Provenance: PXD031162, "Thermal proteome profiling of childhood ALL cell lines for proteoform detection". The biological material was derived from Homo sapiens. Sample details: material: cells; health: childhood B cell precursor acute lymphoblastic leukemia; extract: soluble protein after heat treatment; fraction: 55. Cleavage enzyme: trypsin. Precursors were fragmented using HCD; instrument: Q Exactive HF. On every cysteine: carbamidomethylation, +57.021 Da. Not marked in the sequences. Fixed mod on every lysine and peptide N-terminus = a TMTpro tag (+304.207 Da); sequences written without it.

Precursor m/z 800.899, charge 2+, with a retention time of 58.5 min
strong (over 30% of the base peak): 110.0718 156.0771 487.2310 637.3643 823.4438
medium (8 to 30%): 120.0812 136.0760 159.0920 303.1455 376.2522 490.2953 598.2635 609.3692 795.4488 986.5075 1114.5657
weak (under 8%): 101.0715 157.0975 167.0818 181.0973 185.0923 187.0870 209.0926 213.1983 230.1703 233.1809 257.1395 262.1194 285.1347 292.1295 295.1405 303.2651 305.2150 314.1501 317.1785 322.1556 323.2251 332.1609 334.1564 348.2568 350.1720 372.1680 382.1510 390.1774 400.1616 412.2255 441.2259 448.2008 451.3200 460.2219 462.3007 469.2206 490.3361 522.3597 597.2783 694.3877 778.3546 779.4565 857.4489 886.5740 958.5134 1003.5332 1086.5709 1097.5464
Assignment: ANFWYQPSFH - 99%
Mods: only the fixed ones
Matched intensity: 88%
Backbone bonds with an ion: 9 of 9
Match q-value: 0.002
Protein: Histone-arginine methyltransferase CARM1 (CARM1, Q86X55)
Organism: Homo sapiens
Specificity: one end was not made by the enzyme
Order taken from the database: none
Labelled peaks: 101.0715: imm Q | 110.0718: imm H | 120.0812: imm F | 136.0760: imm Y | 156.0771: y1 | 157.0975: PS-CO internal | 159.0920: imm W | 167.0818: PS-H2O internal | 185.0923: PS internal | 262.1194: NF internal | 285.1347: y2-H2O | 292.1295: YQ internal | 303.1455: y2 | 305.2150: intact tag | 314.1501: PSF-H2O internal | 332.1609: PSF internal | 334.1564: FW internal | 348.2568: a1 | 372.1680: y3-H2O | 376.2522: b1 | 390.1774: y3 | 448.2008: NFW internal | 460.2219: QPSF internal | 462.3007: a2 | 469.2206: y4-H2O | 487.2310: y4 | 490.2953: b2 | 597.2783: y5-H2O | 598.2635: y5-NH3 | 609.3692: a3 | 637.3643: b3 | 778.3546: y6 | 795.4488: a4 | 823.4438: b4 | 958.5134: a5 | 986.5075: b5 | 1086.5709: a6 | 1097.5464: b6-NH3 | 1114.5657: b6